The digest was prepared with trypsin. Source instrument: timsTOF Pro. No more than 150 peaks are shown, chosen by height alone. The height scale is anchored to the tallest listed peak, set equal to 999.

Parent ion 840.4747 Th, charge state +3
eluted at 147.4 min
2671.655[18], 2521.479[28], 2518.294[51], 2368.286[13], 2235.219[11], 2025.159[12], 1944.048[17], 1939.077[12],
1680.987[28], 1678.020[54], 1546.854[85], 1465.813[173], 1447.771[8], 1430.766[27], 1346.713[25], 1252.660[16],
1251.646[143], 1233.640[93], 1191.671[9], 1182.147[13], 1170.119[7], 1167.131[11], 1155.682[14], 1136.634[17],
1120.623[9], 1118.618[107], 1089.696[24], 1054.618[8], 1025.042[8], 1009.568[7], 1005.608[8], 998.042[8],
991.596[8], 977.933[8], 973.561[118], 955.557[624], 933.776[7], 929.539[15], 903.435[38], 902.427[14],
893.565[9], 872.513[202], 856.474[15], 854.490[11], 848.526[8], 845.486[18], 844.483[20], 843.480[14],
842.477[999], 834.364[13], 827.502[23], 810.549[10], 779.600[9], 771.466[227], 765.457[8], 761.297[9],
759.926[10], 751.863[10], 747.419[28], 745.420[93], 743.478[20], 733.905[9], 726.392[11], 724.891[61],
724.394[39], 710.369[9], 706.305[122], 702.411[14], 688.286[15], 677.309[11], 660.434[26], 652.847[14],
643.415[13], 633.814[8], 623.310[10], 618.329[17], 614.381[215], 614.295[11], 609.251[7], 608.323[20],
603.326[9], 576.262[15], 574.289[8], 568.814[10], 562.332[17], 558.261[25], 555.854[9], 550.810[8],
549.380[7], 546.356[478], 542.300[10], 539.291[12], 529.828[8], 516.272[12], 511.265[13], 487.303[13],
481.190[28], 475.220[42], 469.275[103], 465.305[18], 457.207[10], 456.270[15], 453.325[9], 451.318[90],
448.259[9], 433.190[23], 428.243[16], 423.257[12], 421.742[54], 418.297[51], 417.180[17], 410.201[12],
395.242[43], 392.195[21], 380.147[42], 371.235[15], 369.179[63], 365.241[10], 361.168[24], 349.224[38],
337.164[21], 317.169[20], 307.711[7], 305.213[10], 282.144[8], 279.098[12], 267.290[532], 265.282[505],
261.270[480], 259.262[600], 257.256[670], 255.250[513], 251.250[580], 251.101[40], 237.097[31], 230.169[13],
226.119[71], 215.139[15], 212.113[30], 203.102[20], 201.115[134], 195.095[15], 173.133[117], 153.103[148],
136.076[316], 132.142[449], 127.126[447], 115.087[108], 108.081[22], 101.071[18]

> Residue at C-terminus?
Lysine [K].

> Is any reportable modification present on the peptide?
Yes, it is modified: a TMTpro tag on the N-terminus and a TMTpro tag on K16.

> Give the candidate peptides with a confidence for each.
(tmtpro)-LQPQTTYDITVLPMYK(tmtpro) [99%]

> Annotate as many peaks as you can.
842.477 (y4+), 955.557 (y5+), 546.356 (b2+), 132.142 (tag reporter), 127.126 (tag reporter), 136.076 (immonium Y), 771.466 (b4+), 614.381 (y2+), 872.513 (b5+), 1251.646 (b8+), 706.305 (int PQTTYD), 973.561 (b6+), 1118.618 (b7-H2O+), 1233.640 (b8-H2O+), 745.420 (y3+), 451.318 (y1+), 1546.854 (y10+), 226.119 (int QP), 421.742 (y4++), 418.297 (b1+), 380.147 (int TYD), 251.101 (int YD-CO), 481.190 (int TTYD), 1346.713 (b9-H2O+), 203.102 (int TT), 101.071 (immonium Q), 1136.634 (b7+), 1252.660 (b8+ isotope), 215.139 (int IT), 1155.682 (y7+), 843.480 (y4+ isotope), 643.415 (b3+), 279.098 (int YD), 305.213 (tag ion), 1447.771 (b10-H2O+), 1054.618 (y6+)

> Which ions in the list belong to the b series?
b1, b2, b3, b4, b5, b6, b7 and b8.

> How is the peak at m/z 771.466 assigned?
m/z 771.466 corresponds to b4+, i.e. the first 4 residues (LQPQ), charge 1+.